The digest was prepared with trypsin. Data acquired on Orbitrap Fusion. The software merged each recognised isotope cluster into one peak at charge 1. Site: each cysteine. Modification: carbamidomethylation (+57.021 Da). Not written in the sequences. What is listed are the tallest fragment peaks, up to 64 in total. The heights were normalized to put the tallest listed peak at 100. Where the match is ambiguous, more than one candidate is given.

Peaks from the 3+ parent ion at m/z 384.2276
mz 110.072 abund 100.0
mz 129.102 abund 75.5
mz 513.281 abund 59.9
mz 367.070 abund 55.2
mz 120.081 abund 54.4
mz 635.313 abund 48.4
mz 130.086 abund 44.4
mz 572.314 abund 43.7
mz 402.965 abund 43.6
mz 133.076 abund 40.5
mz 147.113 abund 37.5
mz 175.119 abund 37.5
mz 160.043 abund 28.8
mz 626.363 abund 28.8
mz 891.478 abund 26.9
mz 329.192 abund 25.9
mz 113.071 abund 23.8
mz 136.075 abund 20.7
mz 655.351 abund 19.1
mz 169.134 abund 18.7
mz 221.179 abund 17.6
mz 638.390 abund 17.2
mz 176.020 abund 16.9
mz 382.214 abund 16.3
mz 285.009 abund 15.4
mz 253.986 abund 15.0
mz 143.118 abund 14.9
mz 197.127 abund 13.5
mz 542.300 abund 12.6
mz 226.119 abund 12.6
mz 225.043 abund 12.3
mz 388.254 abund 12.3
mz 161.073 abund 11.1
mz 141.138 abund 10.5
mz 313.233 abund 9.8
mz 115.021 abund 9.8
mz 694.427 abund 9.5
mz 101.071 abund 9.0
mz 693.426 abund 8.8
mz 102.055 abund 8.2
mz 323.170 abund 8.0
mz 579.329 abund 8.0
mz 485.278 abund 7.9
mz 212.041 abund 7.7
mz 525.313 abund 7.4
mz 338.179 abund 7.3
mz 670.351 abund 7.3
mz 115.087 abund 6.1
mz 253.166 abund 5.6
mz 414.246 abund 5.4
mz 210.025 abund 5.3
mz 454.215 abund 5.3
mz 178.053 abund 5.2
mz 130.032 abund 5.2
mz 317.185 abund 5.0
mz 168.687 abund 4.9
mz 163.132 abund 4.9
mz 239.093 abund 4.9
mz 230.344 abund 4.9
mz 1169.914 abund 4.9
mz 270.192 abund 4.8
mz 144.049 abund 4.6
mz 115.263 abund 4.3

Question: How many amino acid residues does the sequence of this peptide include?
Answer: 10 residues long.

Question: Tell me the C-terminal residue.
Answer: Lysine [K].

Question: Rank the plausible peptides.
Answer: RLQDLHAGIK
Certainty: confident

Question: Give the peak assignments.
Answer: 147.113 -> y1, 388.254 -> y4, 525.313 -> y5, 270.192 -> b2, 513.281 -> b4, 626.363 -> b5, 382.214 -> b6^2, 891.478 -> b8, 129.102 -> y1-H2O, 130.086 -> y1-NH3, 253.166 -> b2-NH3, 101.071 -> Q immonium, 110.072 -> H immonium

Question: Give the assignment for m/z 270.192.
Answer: The peak at m/z 270.192 is b2: the first 2 residues (RL), charge 1+.

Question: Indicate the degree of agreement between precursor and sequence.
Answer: By calculation the m/z is 384.2279, which means an error of -0.8 ppm.